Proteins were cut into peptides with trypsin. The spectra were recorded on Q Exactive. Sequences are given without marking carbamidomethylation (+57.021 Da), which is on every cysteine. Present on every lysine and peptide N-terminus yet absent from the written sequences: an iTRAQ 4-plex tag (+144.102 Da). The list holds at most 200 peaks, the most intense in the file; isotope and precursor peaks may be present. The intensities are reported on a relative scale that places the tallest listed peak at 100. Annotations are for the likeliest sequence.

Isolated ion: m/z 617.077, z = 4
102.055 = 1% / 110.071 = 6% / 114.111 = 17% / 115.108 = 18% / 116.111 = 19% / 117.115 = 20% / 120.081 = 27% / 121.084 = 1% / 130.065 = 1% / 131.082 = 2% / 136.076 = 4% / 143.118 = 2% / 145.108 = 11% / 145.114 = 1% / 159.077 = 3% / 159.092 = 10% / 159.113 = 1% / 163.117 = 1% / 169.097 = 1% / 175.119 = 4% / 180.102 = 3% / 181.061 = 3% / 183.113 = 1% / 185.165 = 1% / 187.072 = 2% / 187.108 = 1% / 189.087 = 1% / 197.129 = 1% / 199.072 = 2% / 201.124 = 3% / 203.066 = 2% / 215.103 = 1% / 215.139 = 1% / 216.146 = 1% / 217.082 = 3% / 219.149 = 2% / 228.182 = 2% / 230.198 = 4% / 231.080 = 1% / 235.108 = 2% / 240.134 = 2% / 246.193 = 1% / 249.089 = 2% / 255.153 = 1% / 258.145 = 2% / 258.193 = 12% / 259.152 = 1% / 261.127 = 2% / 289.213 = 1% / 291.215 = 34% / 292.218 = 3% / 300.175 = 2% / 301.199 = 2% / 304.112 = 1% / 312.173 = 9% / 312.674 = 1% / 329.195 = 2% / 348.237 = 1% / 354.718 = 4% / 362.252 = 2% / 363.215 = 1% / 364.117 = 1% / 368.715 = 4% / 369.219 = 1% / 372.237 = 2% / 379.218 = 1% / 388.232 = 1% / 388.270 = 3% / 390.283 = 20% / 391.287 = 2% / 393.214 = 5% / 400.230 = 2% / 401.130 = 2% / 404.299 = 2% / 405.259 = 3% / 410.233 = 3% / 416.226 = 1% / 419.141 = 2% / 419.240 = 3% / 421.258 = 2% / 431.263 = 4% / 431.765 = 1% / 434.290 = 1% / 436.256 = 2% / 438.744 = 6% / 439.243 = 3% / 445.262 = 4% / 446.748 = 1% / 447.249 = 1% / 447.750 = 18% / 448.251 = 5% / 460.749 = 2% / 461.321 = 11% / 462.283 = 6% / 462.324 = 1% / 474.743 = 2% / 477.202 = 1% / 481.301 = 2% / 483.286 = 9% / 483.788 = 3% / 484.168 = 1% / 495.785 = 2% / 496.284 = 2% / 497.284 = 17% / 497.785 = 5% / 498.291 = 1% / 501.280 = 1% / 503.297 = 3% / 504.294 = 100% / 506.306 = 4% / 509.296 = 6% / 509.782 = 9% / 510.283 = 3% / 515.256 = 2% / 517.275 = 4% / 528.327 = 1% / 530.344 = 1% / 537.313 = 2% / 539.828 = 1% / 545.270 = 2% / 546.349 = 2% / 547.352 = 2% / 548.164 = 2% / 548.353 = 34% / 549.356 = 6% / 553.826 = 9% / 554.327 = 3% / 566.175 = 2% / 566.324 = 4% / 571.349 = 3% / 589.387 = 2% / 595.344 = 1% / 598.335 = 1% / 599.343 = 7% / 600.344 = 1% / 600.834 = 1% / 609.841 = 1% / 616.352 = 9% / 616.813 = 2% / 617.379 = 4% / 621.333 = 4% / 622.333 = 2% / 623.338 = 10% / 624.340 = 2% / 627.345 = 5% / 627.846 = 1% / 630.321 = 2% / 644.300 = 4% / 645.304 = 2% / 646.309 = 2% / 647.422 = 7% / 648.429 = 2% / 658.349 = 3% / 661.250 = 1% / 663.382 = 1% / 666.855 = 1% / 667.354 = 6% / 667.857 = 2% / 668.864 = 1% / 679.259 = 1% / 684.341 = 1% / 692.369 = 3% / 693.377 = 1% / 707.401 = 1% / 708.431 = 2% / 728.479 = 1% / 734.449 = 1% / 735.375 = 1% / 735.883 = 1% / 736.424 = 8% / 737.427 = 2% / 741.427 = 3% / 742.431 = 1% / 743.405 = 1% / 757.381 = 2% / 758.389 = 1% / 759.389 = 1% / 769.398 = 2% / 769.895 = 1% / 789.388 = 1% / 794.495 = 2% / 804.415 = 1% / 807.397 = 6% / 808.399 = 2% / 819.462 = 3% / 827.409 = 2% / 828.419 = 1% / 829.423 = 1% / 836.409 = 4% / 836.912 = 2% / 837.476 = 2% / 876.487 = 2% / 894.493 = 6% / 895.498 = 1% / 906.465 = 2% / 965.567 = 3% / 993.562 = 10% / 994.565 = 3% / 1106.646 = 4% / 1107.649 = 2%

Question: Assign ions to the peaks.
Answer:
291.215: y1
390.283: y2
461.321: y3
548.353: y4
647.422: y5
794.495: y6
259.152: b1
372.237: b2
509.296: b3
255.153: b3++
623.338: b4
312.173: b4++
736.424: b5
368.715: b5++
837.476: b6
419.240: b6++
894.493: b7
447.750: b7++
993.562: b8
497.284: b8++
1106.646: b9
553.826: b9++
627.345: b10++
735.375: b12++
836.409: b14++
530.344: y4-H2O
446.748: y7-NH3++
819.462: b6-H2O
410.233: b6-H2O++
876.487: b7-H2O
438.744: b7-H2O++
827.409: b14-H2O++
481.301: a3
595.344: a4
708.431: a5
965.567: a8
131.082: internal TG-CO
159.077: internal TG
159.113: internal VS-CO
169.097: internal VS-H2O
187.108: internal VS
189.087: internal TD-CO
197.129: internal IT-H2O
199.072: internal TD-H2O
203.066: internal DS
215.139: internal IT
217.082: internal TD
231.080: internal M[Oxidation]T-H2O
240.134: internal TGV-H2O
249.089: internal M[Oxidation]T
258.145: internal TGV
261.127: internal LM[Oxidation]
304.112: internal TDS
364.117: internal M[Oxidation]TD
419.141: internal TDSD
477.202: internal LM[Oxidation]TD
110.071: immonium H
120.081: immonium F
145.108: whole tag
114.111: reporter
115.108: reporter
116.111: reporter
117.115: reporter
121.084: immonium F isotope
292.218: y1 isotope
312.674: b4++ isotope
369.219: b5++ isotope
391.287: y2 isotope
439.243: b7-H2O++ isotope
447.249: y7-NH3++ isotope
448.251: b7++ isotope
462.324: y3 isotope
497.785: b8++ isotope
498.291: b8++ 2nd isotope
549.356: y4 isotope
554.327: b9++ isotope
624.340: b4 isotope
627.846: b10++ isotope
648.429: y5 isotope
735.883: b12++ isotope
737.427: b5 isotope
836.912: b14++ isotope
895.498: b7 isotope
994.565: b8 isotope
1107.649: b9 isotope

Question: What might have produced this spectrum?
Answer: NLHNITGVLM[Oxidation]TDSDFVSAVK
Certainty: secure

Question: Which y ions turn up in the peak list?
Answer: y1, y2, y3, y4, y5 and y6.

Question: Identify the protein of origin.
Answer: A-kinase anchor protein 4 (Akap4, Q60662), residues 388 to 407; the same sequence is also encoded elsewhere (other genes: 1).

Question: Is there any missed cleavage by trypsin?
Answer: The peptide contains none.

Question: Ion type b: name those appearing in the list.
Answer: b1, b2, b3, b4, b5, b6, b7, b8, b9, b10, b12 and b14.